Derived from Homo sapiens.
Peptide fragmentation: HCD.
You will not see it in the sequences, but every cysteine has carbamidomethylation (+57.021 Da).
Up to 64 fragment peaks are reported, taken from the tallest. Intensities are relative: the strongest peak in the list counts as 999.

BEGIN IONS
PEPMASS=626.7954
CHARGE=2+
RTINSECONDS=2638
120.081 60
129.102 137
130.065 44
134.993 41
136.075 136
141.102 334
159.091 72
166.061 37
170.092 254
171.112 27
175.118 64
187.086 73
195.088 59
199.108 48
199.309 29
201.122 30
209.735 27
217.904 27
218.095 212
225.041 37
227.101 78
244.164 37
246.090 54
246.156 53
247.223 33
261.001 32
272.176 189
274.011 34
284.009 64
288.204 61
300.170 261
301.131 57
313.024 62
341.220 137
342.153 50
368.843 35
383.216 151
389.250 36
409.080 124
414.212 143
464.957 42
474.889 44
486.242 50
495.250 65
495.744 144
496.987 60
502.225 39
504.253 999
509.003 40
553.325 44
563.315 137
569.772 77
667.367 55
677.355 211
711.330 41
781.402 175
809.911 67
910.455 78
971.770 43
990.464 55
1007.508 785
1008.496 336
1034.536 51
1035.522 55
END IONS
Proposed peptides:
* NMPENNGLHAR, 99%
Modifications: none | Calculated monoisotopic mass: 1251.5779 Da | Precursor error: -1.3 ppm | Precursor neutral mass: 1251.576 Da | Stretches of unproven order: G7-L8
Matched peaks: 175.118 -> y1, 246.156 -> y2, 383.216 -> y3, 553.325 -> y5, 667.367 -> y6, 781.402 -> y7, 910.455 -> y8, 1007.508 -> y9, 504.253 -> y9++, 569.772 -> y10++, 246.090 -> b2, 990.464 -> y9-NH3, 495.250 -> y9-H2O++, 495.744 -> y9-NH3++, 218.095 -> a2, 171.112 -> internal GL, 199.108 -> internal PE-CO, 227.101 -> internal PE